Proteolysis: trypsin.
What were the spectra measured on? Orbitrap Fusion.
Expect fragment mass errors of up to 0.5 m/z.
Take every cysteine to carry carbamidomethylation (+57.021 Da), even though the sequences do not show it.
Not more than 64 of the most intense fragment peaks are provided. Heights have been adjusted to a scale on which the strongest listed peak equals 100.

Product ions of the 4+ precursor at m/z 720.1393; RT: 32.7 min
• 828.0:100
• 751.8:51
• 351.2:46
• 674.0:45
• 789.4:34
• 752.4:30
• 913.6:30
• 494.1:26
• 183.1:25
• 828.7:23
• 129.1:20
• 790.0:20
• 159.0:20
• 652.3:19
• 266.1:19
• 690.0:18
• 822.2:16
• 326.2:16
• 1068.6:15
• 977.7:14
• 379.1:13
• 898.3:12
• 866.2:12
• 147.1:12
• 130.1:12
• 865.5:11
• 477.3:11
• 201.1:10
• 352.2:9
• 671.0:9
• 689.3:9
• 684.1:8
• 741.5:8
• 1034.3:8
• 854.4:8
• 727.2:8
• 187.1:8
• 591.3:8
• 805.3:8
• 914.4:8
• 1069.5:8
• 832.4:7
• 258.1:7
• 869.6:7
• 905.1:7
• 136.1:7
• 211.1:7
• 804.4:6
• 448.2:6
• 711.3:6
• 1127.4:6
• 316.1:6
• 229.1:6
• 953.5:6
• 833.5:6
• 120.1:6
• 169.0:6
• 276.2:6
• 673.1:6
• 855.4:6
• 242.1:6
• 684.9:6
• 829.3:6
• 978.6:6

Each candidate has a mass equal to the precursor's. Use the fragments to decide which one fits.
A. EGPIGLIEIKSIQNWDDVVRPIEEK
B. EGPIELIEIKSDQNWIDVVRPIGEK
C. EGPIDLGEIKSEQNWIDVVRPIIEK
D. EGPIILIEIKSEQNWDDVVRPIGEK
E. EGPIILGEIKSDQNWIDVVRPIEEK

Option C, EGPIDLGEIKSEQNWIDVVRPIIEK. For the b and y ions, the match counts are 11 for A, 8 for B, 25 for C, 11 for D and 13 for E.

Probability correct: 99%
Matched peaks: y21+++ (828.0); y19+++ (751.8); y20+++ (789.4); y15++ (913.6); b5-H2O (494.1); y1-H2O (129.1); W immonium (159.0); y16+++ (652.3); b3-H2O (266.1); b13-H2O++ or y17+++ (690.0); y9 (1068.6); y16++ (977.7); b4-H2O (379.1); y1 (147.1); y22+++ (865.5); y8++ (477.3); y12++ (741.5); y17++ (1034.3); y7 (854.4); b2 (187.1); y10++ (591.3); y13++ (805.3); y9 isotope (1069.5); y2-H2O (258.1); y19++ (1127.4); y8 (953.5); b2-H2O (169.0); y2 (276.2); y7 isotope (855.4)